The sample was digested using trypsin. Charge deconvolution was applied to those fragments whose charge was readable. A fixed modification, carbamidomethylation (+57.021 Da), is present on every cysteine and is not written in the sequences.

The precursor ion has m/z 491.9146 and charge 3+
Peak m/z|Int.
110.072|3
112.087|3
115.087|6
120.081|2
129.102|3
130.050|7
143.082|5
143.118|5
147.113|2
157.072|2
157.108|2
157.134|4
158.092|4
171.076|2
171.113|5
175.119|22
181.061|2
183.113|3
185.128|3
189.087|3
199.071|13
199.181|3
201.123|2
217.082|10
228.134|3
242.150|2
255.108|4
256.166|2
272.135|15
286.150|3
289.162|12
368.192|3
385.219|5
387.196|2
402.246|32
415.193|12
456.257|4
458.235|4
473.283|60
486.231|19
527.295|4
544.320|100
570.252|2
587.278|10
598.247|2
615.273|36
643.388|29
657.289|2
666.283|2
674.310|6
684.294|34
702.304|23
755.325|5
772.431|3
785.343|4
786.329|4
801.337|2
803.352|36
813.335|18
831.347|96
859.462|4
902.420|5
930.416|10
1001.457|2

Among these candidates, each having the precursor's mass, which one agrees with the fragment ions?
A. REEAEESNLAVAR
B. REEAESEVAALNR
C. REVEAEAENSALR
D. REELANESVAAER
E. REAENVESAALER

(B)
Count the b and y ions that match: 8 for A, 16 for B, 3 for C, 3 for D and 3 for E.

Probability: 0.99
Peak labels: 112.087 [immonium R-NH3], 115.087 [internal-AA-CO], 143.082 [internal-AA], 143.118 [internal-VA-CO], 157.108 [y1-H2O], 157.134 [internal-AL-CO], 158.092 [y1-NH3], 171.113 [internal-VA], 175.119 [y1], 185.128 [internal-AL], 189.087 [internal-ES-CO], 199.071 [internal-ES-H2O], 217.082 [internal-ES], 228.134 [internal-LN], 242.150 [internal-VAA], 256.166 [internal-AAL], 272.135 [y2-NH3], 286.150 [b2], 289.162 [y2], 385.219 [y3-NH3], 387.196 [a3], 402.246 [y3], 415.193 [b3], 456.257 [y4-NH3], 458.235 [a4], 473.283 [y4], 486.231 [b4], 527.295 [y5-NH3], 544.320 [y5], 587.278 [a5], 598.247 [b5-NH3], 615.273 [b5], 643.388 [y6], 674.310 [a6], 684.294 [b6-H2O], 702.304 [b6], 772.431 [y7], 803.352 [a7], 813.335 [b7-H2O], 831.347 [b7], 859.462 [y8], 902.420 [a8], 930.416 [b8], 1001.457 [b9]